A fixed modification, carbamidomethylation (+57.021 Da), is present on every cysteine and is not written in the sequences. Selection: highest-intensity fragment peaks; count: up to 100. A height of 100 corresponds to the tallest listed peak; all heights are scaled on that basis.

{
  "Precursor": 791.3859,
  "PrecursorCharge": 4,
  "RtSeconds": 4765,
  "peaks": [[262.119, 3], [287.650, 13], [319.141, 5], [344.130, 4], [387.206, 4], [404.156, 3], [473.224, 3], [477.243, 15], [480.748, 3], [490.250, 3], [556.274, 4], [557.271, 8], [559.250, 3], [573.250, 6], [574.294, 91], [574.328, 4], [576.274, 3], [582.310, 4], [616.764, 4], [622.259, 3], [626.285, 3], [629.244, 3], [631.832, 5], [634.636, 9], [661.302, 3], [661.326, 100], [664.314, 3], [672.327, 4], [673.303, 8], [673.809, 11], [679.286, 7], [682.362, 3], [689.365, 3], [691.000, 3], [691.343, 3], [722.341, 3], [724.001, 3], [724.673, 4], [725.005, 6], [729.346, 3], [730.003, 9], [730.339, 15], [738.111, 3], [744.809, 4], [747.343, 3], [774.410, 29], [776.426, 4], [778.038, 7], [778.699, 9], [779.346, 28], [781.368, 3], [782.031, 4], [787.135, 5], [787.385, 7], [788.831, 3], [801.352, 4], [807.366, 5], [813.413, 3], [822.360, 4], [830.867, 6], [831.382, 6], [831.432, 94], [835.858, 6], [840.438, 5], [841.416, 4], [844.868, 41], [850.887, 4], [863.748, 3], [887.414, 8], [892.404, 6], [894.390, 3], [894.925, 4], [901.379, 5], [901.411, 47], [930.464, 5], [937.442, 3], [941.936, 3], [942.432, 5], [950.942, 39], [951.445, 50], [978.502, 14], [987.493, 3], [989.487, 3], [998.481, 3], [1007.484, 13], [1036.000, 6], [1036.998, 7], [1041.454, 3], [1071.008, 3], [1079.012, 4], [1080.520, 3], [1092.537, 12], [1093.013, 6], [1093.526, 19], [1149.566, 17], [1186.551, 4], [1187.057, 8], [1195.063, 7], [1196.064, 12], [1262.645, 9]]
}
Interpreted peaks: 978.502 [y9]; 1092.537 [y10 +N]; 1149.566 [y11 +G]; 1262.645 [y12 +I]; 631.832 [y12++]; 582.310 [b5]; 930.464 [b9]; 673.303 [b12++ +WND]; 779.346 [b14++ +PD]; 844.868 [b15++ +M]; 901.411 [b16++ +L]; 950.942 [b17++ +V]; 1007.484 [b18++ +I]; 1036.000 [b19++ +G]; 691.000 [b19+++]; 1093.013 [b20++ +N]; 387.206 [y3-NH3]; 480.748 [y9-H2O++]; 664.314 [b12-H2O++]; 835.858 [b15-H2O++]; 892.404 [b16-H2O++]; 941.936 [b17-H2O++]; 942.432 [b17-NH3++]; 998.481 [b18-H2O++]; 787.135 [prec-NH3++++]; 344.130 [int PDM]; 673.809 [b12++ M+1]; 787.385 [prec-NH3++++ M+1]; 951.445 [b17++ M+1]
Best candidate: LSPFHGPGHWNDPDMLVIGNYGLSPGQSR[+14.0157] (prob. 0.35)

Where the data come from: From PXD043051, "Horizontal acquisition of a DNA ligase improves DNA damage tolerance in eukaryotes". In terms of species, the sample is from Adineta vaga. The digestion used trypsin. For these measurements the instrument was timsTOF Pro.